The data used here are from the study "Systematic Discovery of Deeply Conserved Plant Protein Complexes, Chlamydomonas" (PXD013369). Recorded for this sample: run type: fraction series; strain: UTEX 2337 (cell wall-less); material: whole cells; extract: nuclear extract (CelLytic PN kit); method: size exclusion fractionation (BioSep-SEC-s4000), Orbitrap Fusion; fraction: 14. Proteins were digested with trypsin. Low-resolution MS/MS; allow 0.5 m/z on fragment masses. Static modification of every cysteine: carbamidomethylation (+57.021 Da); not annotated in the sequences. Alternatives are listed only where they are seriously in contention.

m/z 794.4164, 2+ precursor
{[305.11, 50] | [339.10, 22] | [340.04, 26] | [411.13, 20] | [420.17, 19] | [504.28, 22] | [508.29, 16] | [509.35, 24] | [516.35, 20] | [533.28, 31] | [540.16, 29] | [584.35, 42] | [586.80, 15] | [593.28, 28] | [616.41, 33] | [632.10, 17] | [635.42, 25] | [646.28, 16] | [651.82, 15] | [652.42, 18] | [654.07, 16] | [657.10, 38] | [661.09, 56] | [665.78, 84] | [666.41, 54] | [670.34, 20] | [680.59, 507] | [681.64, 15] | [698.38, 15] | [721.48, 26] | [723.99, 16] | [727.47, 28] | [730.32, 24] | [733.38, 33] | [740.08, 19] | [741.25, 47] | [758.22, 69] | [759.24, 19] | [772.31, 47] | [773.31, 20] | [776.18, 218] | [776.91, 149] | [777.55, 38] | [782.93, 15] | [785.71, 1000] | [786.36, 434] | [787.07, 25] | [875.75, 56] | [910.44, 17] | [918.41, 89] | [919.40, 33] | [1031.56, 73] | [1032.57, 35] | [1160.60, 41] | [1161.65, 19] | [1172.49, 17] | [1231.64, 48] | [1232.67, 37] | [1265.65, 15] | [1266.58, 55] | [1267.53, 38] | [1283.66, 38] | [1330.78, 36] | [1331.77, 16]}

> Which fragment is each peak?
305.11: y3 +SAK
420.17: y4 +D
533.28: y5 +L
918.41: y8 +KEQ
1031.56: y9 +L
1160.60: y10 +E
1231.64: y11 +A
616.41: y11 2+
1330.78: y12 +V
665.78: y12 2+
730.32: y13 2+ +E
670.34: b6
1283.66: b11
772.31: y7-H2O
339.10: b3-H2O
340.04: b3-NH3
411.13: b4-NH3
540.16: b5-NH3
1265.65: b11-H2O
1266.58: b11-NH3
785.71: parent-H2O 2+
786.36: parent-NH3 2+
919.40: y8 13C
1032.57: y9 13C
1161.65: y10 13C
1232.67: y11 13C
1267.53: b11-NH3 13C
1331.77: y12 13C

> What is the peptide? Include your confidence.
QEVAELKEQLDSAK (99%)

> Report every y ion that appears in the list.
y3, y4, y5, y8, y9, y10, y11, y12 and y13.

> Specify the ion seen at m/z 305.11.
The identity of the m/z 305.11 peak is y3: the last 3 residues (SAK), charge 1+.

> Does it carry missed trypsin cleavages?
1, on the C-terminal side of K7.